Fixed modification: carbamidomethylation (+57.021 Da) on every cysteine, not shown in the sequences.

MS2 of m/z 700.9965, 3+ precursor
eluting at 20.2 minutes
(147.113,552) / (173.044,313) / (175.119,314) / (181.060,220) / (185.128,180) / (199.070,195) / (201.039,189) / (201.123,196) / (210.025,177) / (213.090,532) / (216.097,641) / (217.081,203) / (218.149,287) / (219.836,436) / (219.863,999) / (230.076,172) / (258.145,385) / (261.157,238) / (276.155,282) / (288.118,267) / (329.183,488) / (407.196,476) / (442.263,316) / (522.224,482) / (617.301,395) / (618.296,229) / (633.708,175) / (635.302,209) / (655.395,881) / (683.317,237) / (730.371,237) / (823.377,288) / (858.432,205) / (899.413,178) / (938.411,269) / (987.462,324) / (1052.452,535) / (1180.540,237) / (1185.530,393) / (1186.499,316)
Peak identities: 147.113 = y1+ +K, 276.155 = y2+ +E, 407.196 = y3+ +M, 522.224 = y4+ +D, 635.302 = y5+ +I, 823.377 = y7+ +ST, 938.411 = y8+ +D, 1052.452 = y9+ +N, 1180.540 = y10+ +K, 683.317 = b12++, 258.145 = y2-H2O+, 617.301 = y5-H2O+, 288.118 = internal-TDA
Ranking:
- KTDALDNYKNDSTIDMEK	confident
Mass error: -0.2 ppm | Explained intensity: 34% | Bond coverage: 10 of 17

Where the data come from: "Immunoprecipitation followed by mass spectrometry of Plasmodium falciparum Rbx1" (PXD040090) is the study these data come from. Sample organism: Plasmodium falciparum 3D7. Sample details: treatment: Myc-Trap immunoprecipitation; extract: anti-Myc immunoprecipitate eluate. The digestion used trypsin. How were the spectra acquired? On Q Exactive HF, using HCD.